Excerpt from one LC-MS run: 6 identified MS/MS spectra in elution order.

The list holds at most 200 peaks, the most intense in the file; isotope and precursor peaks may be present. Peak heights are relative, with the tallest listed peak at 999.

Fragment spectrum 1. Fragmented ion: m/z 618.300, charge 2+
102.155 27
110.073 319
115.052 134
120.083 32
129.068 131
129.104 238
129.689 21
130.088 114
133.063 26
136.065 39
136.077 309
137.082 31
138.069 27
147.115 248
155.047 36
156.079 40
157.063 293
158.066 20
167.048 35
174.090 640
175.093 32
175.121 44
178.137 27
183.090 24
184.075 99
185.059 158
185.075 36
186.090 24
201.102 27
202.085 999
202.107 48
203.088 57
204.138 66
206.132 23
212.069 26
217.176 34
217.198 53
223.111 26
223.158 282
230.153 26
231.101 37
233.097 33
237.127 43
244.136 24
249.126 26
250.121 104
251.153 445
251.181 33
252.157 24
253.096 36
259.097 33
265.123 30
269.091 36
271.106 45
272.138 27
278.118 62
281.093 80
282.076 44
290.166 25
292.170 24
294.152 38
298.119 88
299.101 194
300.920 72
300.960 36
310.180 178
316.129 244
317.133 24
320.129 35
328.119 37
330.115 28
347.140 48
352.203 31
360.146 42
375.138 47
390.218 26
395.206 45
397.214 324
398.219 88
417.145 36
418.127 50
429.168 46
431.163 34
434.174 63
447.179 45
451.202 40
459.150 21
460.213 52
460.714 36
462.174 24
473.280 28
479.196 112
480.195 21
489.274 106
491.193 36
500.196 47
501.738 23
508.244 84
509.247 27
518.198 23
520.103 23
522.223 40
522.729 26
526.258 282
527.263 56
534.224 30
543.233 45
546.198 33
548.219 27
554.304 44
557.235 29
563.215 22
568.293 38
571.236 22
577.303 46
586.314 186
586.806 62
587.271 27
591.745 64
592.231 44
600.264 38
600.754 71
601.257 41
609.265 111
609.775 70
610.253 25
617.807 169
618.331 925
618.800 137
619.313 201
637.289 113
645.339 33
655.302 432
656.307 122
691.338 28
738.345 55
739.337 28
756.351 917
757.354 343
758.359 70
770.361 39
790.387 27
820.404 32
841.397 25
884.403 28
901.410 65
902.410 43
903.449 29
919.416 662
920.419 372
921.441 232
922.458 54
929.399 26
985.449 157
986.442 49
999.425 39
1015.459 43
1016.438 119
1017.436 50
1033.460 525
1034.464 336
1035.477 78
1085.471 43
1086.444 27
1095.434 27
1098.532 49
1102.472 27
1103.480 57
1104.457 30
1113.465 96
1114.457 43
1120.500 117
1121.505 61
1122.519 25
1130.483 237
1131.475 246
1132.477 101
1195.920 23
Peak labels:
- y1, 147.115
- y2, 294.152
- y8, 884.403
- y9, 985.449
- y10, 1098.532
- b2, 251.153
- b3, 352.203
- b7, 770.361
- b8, 841.397
- y1-H2O, 129.104
- y1-NH3, 130.088
- y2-CH4SO, 230.153
- y5-CH4SO, 473.280
- y9-CH4SO, 921.441
- a2, 223.158
- imm. H, 110.073
- b2 M+1, 252.157
Candidates:
#1 HLTTDMAATM(+15.99)K - highly likely
Elemental formula: C50H86N14O18S2 | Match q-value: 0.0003
Probable second peptide in the scan: NSNYTEESYK (2+, m/z 617.77): b2 202.085, y2 310.180, b3 316.129, y3 397.214, b4 479.196, y4 526.258, y5 655.302, y6 756.351, y7 919.416, y8 1033.460, y9 1120.500

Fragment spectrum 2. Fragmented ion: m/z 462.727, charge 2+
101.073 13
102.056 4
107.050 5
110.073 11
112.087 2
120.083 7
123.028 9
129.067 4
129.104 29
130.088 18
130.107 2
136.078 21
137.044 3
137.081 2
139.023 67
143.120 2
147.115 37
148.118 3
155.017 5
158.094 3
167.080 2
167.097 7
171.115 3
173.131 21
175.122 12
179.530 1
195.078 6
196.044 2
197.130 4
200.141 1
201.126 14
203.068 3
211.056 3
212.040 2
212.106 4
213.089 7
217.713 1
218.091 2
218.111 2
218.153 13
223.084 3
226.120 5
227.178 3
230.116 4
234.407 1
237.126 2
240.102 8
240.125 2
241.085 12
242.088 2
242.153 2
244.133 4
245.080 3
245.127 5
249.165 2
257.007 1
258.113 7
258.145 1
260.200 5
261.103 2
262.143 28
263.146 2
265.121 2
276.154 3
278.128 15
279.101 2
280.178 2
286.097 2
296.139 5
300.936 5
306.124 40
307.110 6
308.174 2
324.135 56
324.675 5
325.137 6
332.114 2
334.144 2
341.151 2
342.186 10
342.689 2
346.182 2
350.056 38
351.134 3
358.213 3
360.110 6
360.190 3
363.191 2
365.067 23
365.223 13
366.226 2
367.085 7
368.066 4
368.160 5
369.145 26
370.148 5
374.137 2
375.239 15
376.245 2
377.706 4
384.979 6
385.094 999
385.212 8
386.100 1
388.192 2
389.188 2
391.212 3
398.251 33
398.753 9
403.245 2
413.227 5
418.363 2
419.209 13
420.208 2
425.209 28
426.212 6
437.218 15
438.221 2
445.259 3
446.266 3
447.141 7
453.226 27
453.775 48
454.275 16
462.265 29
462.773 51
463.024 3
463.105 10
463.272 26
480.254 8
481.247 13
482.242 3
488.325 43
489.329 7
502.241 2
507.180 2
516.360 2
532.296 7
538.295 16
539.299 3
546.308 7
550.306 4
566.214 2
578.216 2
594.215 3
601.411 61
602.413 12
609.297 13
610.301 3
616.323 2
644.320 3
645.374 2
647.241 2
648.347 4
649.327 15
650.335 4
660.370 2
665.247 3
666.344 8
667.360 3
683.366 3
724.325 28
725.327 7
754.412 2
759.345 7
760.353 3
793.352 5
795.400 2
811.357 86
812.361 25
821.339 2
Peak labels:
- y1, 147.115
- y2, 218.153
- y3, 365.223
- y4, 480.254
- y5, 609.297
- y6, 724.325
- y7, 811.357
- b2, 201.126
- y1-H2O, 129.104
- y1-NH3, 130.088
- y2-H2O, 200.141
- y7-H2O, 793.352
- a2, 173.131
- imm. E, 102.056
- imm. F, 120.083
- y1-H2O M+1, 130.107
- y1 M+1, 148.118
- y3 M+1, 366.226
- y5 M+1, 610.301
- y6 M+1, 725.327
- y7 M+1, 812.361
Candidates:
#1 ISDEDFAK - highly likely
Elemental formula: C40H61N9O16 | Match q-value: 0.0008

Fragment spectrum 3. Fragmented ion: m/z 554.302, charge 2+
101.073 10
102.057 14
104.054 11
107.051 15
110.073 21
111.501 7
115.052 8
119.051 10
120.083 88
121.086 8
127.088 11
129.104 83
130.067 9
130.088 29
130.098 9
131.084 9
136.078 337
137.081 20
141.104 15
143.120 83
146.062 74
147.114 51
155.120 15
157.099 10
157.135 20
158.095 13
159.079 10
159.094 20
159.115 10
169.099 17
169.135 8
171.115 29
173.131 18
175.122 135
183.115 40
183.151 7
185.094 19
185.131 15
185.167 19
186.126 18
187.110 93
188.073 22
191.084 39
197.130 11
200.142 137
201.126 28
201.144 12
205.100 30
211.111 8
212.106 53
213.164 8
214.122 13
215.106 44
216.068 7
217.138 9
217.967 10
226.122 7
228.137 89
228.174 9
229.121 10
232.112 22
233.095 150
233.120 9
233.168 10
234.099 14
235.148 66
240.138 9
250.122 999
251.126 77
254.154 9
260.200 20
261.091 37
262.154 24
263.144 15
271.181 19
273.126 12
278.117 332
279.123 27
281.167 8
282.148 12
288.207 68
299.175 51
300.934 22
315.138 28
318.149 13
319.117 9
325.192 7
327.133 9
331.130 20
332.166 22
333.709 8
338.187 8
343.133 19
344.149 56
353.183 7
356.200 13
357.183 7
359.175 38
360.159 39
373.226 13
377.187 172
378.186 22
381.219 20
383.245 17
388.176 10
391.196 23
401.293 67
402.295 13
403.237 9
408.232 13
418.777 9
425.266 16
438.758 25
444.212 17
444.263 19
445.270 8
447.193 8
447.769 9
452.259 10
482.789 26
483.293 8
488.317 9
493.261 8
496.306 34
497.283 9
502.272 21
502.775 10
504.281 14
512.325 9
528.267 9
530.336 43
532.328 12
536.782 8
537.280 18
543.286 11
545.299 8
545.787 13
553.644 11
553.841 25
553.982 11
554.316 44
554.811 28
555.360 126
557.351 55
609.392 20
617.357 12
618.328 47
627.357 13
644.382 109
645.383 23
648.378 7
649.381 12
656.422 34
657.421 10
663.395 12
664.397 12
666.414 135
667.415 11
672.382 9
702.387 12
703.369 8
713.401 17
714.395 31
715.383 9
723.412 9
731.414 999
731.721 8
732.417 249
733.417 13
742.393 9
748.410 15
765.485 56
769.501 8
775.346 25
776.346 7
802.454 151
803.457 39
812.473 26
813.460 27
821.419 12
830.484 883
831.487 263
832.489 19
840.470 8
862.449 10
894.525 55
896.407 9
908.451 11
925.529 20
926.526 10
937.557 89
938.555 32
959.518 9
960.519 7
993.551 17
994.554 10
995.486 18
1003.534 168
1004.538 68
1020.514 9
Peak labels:
- y1, 175.122
- y2, 288.207
- y3, 401.293
- y4, 530.336
- y5, 644.382
- y6, 731.414
- y7, 830.484
- y8, 993.551
- y8(2+), 497.283
- b2, 278.117
- b3, 377.187
- y1-NH3, 158.095
- y2-NH3, 271.181
- y4-H2O, 512.325
- y5-NH3, 627.357
- y6-H2O, 713.401
- y7-H2O, 812.473
- y7-NH3, 813.460
- b2-NH3, 261.091
- b3-H2O, 359.175
- b3-NH3, 360.159
- b4-NH3, 447.193
- a2, 250.122
- prec-H2O(2+), 545.299
- prec-NH3(2+), 545.787
- internal VS-CO, 159.115
- internal VS-H2O, 169.099
- internal VS, 187.110
- internal YV-CO, 235.148
- internal YV, 263.144
- internal SNE, 331.130
- internal NEL, 357.183
- internal SNEL, 444.212
- imm. E, 102.057
- imm. Y, 136.078
- imm. Y M+1, 137.081
- a2 M+1, 251.126
- b2 M+1, 279.123
- y3 M+1, 402.295
- y5 M+1, 645.383
- y6 M+1, 732.417
- y6 M+2, 733.417
- y7 M+1, 831.487
- y7 M+2, 832.489
- y8 M+1, 994.554
Candidates:
#1 NYVSNELLR - almost certain
Elemental formula: C48H78N14O16 | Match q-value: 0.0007
Probable second peptide in the scan: KVPNDSSANMEDILK (3+, m/z 554.29): y1 147.114, b2 228.174, y2 260.200, y4 488.317, y5 617.357, y7 862.449, y9 1020.514

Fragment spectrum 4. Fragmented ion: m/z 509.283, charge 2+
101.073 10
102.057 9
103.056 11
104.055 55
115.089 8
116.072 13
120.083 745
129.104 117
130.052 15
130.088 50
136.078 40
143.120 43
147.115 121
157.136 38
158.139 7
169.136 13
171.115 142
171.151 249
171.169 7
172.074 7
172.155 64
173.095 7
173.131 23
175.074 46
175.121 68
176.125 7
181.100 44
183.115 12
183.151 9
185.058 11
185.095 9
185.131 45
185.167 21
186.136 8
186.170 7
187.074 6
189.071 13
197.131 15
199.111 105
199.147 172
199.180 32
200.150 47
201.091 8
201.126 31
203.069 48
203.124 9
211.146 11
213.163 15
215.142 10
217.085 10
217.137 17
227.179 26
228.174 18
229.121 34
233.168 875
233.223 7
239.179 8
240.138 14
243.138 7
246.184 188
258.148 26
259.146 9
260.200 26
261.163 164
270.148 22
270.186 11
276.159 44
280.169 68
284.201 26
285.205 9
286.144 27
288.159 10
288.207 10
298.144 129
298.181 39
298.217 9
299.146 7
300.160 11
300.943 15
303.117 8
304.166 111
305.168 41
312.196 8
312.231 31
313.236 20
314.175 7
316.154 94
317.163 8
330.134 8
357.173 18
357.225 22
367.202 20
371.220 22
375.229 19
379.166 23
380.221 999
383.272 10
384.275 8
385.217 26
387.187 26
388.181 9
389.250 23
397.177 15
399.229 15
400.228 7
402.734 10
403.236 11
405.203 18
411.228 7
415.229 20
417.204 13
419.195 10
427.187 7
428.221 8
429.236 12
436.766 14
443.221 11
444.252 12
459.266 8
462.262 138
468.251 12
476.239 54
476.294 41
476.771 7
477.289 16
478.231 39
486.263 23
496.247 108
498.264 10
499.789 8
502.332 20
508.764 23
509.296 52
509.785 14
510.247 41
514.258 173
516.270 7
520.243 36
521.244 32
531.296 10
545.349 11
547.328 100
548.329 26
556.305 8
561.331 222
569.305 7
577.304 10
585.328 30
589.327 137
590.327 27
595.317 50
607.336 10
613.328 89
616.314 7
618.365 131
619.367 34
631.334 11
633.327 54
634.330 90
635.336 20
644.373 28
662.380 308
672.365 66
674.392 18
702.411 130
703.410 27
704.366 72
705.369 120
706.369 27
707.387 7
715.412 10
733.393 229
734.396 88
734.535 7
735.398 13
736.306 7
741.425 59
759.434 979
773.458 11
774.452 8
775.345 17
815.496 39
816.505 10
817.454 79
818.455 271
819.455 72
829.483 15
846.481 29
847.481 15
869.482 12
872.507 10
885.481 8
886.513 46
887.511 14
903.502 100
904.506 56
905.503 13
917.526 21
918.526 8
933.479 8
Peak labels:
- y1, 147.115
- y2, 276.159
- y3, 405.203
- y4, 476.239
- y5, 589.327
- y6, 702.411
- y7, 815.496
- b2, 203.069
- b3, 316.154
- b4, 429.236
- y1-H2O, 129.104
- y1-NH3, 130.088
- y2-H2O, 258.148
- y3-NH3, 388.181
- b2-H2O, 185.058
- b3-H2O, 298.144
- b4-H2O, 411.228
- a2, 175.074
- a3, 288.159
- imm. E, 102.057
- b3-H2O M+1, 299.146
- y5 M+1, 590.327
- y6 M+1, 703.410
- y7 M+1, 816.505
Candidates:
#1 DSLLLAEEK - highly likely
Elemental formula: C44H76N10O17 | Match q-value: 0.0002
Probable second peptide in the scan: VVLALTDER (2+, m/z 508.30): y1 175.121, b2 199.147, y2 304.166, b3 312.231, b4 383.272, y3 419.195, y4 520.243, y5 633.327, y6 704.366, y7 817.454

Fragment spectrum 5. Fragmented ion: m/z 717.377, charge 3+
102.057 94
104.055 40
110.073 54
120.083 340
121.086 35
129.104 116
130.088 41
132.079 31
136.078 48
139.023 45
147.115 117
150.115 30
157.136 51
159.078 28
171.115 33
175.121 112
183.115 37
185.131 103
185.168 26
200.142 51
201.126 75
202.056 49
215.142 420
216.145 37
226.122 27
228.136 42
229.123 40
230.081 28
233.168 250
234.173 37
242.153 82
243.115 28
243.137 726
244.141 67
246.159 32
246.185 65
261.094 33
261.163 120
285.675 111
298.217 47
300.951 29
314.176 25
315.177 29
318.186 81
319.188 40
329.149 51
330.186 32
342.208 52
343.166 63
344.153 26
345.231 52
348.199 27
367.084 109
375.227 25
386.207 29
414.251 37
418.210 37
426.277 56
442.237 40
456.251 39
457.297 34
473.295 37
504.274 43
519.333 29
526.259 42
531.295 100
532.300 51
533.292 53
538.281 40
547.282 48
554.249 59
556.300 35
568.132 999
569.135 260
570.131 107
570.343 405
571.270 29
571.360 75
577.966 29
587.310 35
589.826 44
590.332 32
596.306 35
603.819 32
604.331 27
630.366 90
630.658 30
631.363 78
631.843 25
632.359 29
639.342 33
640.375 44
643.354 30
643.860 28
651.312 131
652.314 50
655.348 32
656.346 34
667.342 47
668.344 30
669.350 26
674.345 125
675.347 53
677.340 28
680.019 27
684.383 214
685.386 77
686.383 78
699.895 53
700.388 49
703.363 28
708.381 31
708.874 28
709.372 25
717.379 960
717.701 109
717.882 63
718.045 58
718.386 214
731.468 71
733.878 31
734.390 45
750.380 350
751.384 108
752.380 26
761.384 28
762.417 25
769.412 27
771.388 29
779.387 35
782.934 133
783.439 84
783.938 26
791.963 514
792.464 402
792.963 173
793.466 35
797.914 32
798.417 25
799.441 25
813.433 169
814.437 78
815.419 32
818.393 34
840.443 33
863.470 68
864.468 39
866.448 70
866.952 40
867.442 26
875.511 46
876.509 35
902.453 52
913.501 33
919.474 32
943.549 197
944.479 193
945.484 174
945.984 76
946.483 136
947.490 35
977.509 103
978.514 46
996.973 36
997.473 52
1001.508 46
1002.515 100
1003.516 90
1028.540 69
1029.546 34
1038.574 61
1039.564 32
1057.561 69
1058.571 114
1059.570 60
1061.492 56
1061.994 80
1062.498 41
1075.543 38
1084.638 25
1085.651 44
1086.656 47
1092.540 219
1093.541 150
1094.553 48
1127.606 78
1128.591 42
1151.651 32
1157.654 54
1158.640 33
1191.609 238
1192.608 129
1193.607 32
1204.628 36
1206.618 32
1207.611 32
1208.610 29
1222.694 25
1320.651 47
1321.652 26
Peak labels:
- y1, 175.121
- y2, 246.159
- y3, 345.231
- y4, 473.295
- y5, 570.343
- y5(2+), 285.675
- y6, 684.383
- y7, 813.433
- y8, 944.479
- y9, 1057.561
- y10, 1204.628
- y13(2+), 797.914
- y14(2+), 866.448
- y16(3+), 630.658
- b2, 261.163
- b3, 348.199
- b5, 556.300
- b6, 703.363
- b7, 818.393
- b9(2+), 547.282
- b12(2+), 733.878
- b3-H2O, 330.186
- b5-H2O, 538.281
- b9-H2O, 1075.543
- a2, 233.168
- prec(3+), 717.379
- imm. E, 102.057
- imm. M, 104.055
- imm. H, 110.073
- imm. F, 120.083
- imm. F M+1, 121.086
- a2 M+1, 234.173
- y6 M+1, 685.386
- y13(2+) M+1, 798.417
- y7 M+1, 814.437
- y14(2+) M+1, 866.952
- y8 M+1, 945.484
- y8 M+2, 946.483
- y8 M+3, 947.490
Candidates:
#1 LFSAHFDKFLMENPQVAR - almost certain
Elemental formula: C99H148N26O26S | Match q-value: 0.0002
Probable second peptide in the scan: IEVDNIVM(+15.99)EEVK (2+, m/z 717.37): y1 147.115, b2 243.137, y2 246.185, b3 342.208, y3 375.227, y4 504.274, y5 651.312, y6 750.380, b7 783.439, y7 863.470, y8 977.509, y9 1092.540, y10 1191.609, y11 1320.651

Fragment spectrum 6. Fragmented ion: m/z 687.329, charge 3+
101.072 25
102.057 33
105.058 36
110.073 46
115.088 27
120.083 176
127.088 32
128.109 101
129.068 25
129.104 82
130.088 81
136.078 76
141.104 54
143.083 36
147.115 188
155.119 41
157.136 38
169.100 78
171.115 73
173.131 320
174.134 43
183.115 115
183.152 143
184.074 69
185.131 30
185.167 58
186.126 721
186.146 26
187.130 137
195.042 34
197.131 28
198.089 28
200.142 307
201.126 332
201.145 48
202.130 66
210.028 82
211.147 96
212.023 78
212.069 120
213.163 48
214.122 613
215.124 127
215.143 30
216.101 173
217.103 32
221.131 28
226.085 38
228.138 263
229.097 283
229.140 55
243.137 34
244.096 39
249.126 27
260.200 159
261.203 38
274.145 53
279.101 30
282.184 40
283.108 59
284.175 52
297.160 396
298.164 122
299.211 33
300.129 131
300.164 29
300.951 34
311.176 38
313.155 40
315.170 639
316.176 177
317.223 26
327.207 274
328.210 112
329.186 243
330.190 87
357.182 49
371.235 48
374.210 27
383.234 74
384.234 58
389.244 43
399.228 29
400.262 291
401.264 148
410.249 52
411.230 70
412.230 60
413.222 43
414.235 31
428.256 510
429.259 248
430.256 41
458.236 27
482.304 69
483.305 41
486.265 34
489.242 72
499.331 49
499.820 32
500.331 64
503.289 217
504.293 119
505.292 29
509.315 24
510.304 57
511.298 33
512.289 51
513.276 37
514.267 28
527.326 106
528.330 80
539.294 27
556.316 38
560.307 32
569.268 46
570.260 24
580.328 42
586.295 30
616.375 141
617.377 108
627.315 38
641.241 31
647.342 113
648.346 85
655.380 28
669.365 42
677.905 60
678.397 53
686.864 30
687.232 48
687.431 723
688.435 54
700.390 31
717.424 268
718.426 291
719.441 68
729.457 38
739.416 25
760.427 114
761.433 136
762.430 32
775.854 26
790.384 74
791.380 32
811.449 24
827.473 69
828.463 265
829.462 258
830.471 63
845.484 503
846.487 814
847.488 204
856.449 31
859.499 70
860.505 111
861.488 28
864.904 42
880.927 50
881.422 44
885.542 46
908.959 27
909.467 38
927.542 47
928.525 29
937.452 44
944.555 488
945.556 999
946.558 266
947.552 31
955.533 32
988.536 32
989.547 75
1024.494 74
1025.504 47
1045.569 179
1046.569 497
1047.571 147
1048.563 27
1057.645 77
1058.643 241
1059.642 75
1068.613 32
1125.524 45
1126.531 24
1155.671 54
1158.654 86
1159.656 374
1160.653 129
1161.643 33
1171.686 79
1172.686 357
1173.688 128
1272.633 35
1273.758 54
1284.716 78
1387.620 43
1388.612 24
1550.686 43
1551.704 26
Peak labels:
- y1, 147.115
- y2, 284.175
- y3, 413.222
- y4, 512.289
- y5, 627.315
- y6, 790.384
- y7, 937.452
- y8, 1024.494
- y9, 1125.524
- y11, 1387.620
- y12, 1550.686
- y12(2+), 775.854
- y14(2+), 880.927
- b2, 229.097
- b3, 300.129
- y1-H2O, 129.104
- y1-NH3, 130.088
- b2-NH3, 212.069
- b3-NH3, 283.108
- imm. E, 102.057
- imm. H, 110.073
- imm. F, 120.083
- imm. Y, 136.078
- y6 M+1, 791.380
- y14(2+) M+1, 881.422
- y8 M+1, 1025.504
- y9 M+1, 1126.531
- y11 M+1, 1388.612
Candidates:
#1 NNAPIYDFTSFYDVEHK - highly likely
Elemental formula: C95H130N22O30 | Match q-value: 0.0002
Probable second peptide in the scan: VTNLVQTINELK (2+, m/z 686.41): b2 201.126, y2 260.200, b3 315.170, y3 389.244, b4 428.256, y4 503.289, b5 527.326, y5 616.375, b6 655.380, y6 717.424, y7 845.484, y8 944.555, y9 1057.645, y10 1171.686

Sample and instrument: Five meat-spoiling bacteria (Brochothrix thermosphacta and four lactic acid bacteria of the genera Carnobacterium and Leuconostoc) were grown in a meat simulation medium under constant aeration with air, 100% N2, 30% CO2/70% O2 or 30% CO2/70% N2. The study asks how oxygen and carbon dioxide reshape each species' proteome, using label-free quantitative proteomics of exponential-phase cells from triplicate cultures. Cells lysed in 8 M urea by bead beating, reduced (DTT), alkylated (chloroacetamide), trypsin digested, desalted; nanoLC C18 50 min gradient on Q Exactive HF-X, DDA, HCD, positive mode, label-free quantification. Digestion enzyme: trypsin. Fragmentation by HCD; spectra measured on Q Exactive HF-X.